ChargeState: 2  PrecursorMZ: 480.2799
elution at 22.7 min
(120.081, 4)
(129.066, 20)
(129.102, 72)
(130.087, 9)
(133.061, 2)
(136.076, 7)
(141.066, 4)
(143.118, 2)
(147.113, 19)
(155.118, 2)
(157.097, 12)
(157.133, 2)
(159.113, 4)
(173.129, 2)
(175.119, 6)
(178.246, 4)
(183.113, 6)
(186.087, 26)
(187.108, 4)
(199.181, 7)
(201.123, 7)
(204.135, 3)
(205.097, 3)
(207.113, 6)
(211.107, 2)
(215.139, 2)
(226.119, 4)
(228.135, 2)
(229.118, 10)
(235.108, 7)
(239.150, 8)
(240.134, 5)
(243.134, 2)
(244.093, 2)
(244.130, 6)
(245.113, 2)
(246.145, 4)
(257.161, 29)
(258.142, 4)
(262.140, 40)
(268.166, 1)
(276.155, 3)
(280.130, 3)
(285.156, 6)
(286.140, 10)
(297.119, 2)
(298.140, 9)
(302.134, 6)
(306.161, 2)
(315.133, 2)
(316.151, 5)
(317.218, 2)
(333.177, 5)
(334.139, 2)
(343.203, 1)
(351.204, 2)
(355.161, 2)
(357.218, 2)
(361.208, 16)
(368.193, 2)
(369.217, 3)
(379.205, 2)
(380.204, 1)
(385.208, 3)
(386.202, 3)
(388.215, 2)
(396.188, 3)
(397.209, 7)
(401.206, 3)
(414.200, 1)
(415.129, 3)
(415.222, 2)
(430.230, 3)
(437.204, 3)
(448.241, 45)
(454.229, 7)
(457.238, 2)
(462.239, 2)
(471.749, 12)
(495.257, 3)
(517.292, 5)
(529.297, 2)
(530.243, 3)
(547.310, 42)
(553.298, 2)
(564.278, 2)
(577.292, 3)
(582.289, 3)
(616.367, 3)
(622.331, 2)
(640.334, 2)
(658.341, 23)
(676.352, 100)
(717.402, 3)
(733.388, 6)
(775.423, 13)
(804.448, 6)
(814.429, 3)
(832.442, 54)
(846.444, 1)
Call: LIGVTGTNGK [95%]
Modifications: none
Theoretical neutral mass: 958.5447 Da
Bonds covered: 5 of 9
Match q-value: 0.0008
Neutral mass: 958.545 Da
What each peak is: 147.11 is y(1) +K, 204.14 is y(2) +G, 577.29 is y(6), 676.35 is y(7) +V, 733.39 is y(8) +G, 129.10 is y(1)-18, 130.09 is y(1)-17, 187.11 is y(2)-17, 401.21 is y(4)-18, 658.34 is y(7)-18, 415.22 is y(9)-17^2, 199.18 is a(2)
Probably mixed in: GAGVEVSVDK/2 at m/z 480.75, with 129.07 is b(2), 186.09 is b(3), 262.14 is y(2), 285.16 is b(4), 361.21 is y(3), 414.20 is b(5), 448.24 is y(4), 547.31 is y(5), 775.42 is y(7), 832.44 is y(8)

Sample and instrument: Organism(s): Moorella thermoacetica ATCC 39073. The sample: strain: ATCC 39073. The peptides result from digestion with trypsin. MS2 spectra: HCD, acquired on Orbitrap Fusion Lumos.